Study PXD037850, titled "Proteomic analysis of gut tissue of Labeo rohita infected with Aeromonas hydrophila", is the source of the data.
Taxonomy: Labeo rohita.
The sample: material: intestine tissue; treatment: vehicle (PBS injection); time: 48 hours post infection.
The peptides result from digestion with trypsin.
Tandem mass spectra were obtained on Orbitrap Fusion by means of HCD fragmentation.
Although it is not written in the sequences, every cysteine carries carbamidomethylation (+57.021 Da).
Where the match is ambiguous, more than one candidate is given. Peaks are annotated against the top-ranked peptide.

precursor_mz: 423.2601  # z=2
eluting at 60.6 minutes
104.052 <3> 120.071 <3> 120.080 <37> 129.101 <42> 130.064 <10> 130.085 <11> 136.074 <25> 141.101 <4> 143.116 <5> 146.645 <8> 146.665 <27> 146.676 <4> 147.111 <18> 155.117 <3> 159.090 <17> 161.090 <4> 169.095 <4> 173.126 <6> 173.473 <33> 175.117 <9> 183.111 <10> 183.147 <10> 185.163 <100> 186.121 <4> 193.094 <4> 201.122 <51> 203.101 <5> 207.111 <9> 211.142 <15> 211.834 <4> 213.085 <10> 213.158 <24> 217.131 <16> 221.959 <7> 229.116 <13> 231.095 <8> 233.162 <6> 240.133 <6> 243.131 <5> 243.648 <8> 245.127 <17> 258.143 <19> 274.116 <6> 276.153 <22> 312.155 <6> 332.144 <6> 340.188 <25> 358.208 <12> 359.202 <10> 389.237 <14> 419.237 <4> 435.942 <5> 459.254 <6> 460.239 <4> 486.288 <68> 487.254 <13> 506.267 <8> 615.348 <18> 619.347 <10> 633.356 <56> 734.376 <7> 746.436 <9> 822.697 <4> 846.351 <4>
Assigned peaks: y1+ = 147.111 | y2+ = 276.153 | y3+ = 389.237 | y4+ = 486.288 | y4++ = 243.648 | y5+ = 633.356 | y6+ = 746.436 | b2+ = 213.158 | y1-H2O+ = 129.101 | y1-NH3+ = 130.085 | y2-H2O+ = 258.143 | y5-H2O+ = 615.348 | a2+ = 185.163 | PL-CO internal = 183.147 | PL internal = 211.142 | FP-CO internal = 217.131 | LE internal = 243.131 | FP internal = 245.127 | IFP internal = 358.208 | FPLE internal = 487.254 | F immonium = 120.080
Candidate: VIFPLEK
Est. probability: 0.99
Molecular formula: C42H68N8O10 | Calculated mass: 844.5058 Da | Cleavages seen: 6 of 6 | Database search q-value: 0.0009 | Protein match: H/ACA ribonucleoprotein complex subunit DKC1 (H4Q32_018982, A0ABQ8LJZ3) | Location: 382-388 | Species: Labeo rohita | Observed mass: 844.506 Da | Stretches of unproven order: none